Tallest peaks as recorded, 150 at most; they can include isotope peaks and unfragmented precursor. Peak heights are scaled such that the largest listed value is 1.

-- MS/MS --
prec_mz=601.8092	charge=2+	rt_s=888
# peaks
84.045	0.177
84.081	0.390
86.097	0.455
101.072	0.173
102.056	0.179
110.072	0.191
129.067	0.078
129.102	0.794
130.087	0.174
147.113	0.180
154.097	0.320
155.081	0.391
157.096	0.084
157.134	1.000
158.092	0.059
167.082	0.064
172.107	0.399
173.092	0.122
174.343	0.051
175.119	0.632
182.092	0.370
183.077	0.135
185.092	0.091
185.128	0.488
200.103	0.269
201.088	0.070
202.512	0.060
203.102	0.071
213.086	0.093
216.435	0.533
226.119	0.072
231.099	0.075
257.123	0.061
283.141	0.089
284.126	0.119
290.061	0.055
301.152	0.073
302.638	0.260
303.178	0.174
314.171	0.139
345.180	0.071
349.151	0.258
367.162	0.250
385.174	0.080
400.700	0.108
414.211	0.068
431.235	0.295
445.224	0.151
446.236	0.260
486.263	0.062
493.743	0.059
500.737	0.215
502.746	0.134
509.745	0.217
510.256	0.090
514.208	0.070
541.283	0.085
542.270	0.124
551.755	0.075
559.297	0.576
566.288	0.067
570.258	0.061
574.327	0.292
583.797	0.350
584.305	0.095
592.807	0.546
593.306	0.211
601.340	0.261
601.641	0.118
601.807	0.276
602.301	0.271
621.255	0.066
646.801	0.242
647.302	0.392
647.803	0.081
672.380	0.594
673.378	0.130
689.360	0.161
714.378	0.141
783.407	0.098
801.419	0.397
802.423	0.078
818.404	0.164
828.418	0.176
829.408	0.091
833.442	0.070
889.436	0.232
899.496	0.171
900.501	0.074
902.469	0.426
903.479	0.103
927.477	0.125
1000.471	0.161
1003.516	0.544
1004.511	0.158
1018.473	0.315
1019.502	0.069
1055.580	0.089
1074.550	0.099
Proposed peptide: QATTEIQQQR - very high
Mods: none
Calculated mass: 1201.6051 Da
Backbone bonds with an ion: 9 of 9
Source protein: Diaphanous (EmuJ_000858900, A0A068Y891)
Neutral mass: 1201.604 Da
Order taken from the database: none
Assigned peaks: 175.119 -> y(1) | 303.178 -> y(2) | 431.235 -> y(3) | 559.297 -> y(4) | 672.380 -> y(5) | 801.419 -> y(6) | 902.469 -> y(7) | 1003.516 -> y(8) | 1074.550 -> y(9) | 200.103 -> b(2) | 301.152 -> b(3) | 158.092 -> y(1)-17 | 414.211 -> y(3)-17 | 541.283 -> y(4)-18 | 542.270 -> y(4)-17 | 783.407 -> y(6)-18 | 493.743 -> y(8)-17^2+ | 182.092 -> b(2)-18 | 183.077 -> b(2)-17 | 283.141 -> b(3)-18 | 284.126 -> b(3)-17 | 385.174 -> b(4)-17 | 514.208 -> b(5)-17 | 101.072 -> a(1) | 172.107 -> a(2) | 592.807 -> prec-18^2+ | 601.807 -> prec^2+ | 84.045 -> immonium E-18 | 86.097 -> immonium L/I | 102.056 -> immonium E | 593.306 -> prec-18^2+ iso1 | 673.378 -> y(5) iso1 | 802.423 -> y(6) iso1 | 903.479 -> y(7) iso1 | 1004.511 -> y(8) iso1

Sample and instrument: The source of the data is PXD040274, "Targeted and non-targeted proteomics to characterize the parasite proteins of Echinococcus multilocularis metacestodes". Source organism: Echinococcus multilocularis. Sample conditions: material: metacestode vesicle tissue; method: nanoLC C18, Q Exactive, data-dependent label-free. Protein digestion was performed with trypsin. Fragmented using HCD.